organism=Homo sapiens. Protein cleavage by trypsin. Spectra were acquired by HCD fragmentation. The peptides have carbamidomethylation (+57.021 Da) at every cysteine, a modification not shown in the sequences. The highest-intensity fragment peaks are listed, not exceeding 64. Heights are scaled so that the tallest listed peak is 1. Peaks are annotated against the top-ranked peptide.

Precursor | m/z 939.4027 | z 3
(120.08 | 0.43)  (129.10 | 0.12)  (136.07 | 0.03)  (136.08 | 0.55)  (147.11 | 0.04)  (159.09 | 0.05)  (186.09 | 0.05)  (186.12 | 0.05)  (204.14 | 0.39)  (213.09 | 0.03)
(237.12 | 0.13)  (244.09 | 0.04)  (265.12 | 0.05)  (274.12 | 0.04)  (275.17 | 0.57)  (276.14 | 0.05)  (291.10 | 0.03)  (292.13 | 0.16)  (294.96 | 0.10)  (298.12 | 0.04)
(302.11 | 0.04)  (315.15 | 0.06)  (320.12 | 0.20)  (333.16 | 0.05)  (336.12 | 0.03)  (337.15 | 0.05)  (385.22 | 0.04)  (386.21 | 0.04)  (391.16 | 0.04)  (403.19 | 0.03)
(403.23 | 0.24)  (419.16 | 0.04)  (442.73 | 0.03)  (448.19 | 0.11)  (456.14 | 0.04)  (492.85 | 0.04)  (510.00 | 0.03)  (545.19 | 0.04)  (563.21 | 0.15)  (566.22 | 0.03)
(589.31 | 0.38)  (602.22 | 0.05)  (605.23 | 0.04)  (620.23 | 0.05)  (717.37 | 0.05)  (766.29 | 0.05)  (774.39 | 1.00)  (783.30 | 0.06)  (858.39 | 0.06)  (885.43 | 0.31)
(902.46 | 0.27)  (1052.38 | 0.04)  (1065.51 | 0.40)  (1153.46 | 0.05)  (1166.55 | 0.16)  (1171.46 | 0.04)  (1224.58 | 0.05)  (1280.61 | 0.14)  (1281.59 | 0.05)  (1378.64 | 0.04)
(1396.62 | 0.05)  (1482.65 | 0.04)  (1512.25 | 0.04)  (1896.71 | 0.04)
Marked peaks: imm(F) = 120.08 | y1-H2O = 129.10 | imm(Y) = 136.08 | y1 = 147.11 | imm(W) = 159.09 | int(QG) = 186.09 | y2-H2O = 186.12 | y2 = 204.14 | int(TY-CO) = 237.12 | int(QD) = 244.09 | int(TY) = 265.12 | y3 = 275.17 | int(FQ) = 276.14 | a3 = 292.13 | b3-H2O = 302.11 | int(QW) = 315.15 | b3 = 320.12 | int(GFQ) = 333.16 | y4-H2O = 385.22 | y4-NH3 = 386.21 | int(FQD) = 391.16 | y4 = 403.23 | b4 = 448.19 | b5 = 563.21 | y5 = 589.31 | b6-H2O = 602.22 | b6 = 620.23 | y6 = 717.37 | y7 = 774.39 | b7 = 783.30 | y8-NH3 = 885.43 | y8 = 902.46 | y9 = 1065.51 | b11-H2O = 1153.46 | y10 = 1166.55 | b11 = 1171.46 | y12 = 1280.61 | b18-H2O = 1896.71
Proposed peptide: DGFQDGYGTETYSDGGTYQGQWQAGK [secure]
PTMs: none | Calculated monoisotopic mass: 2815.1634 Da | Mass error: +8.1 ppm | Intensity explained: 86% | Cleavages seen: 17 of 25 | Source protein: Junctophilin-4 (JPH4, Q96JJ6) | Measured neutral mass: 2815.186 Da | Stretches of unproven order: D1-F3, G8-T11, Y12-D14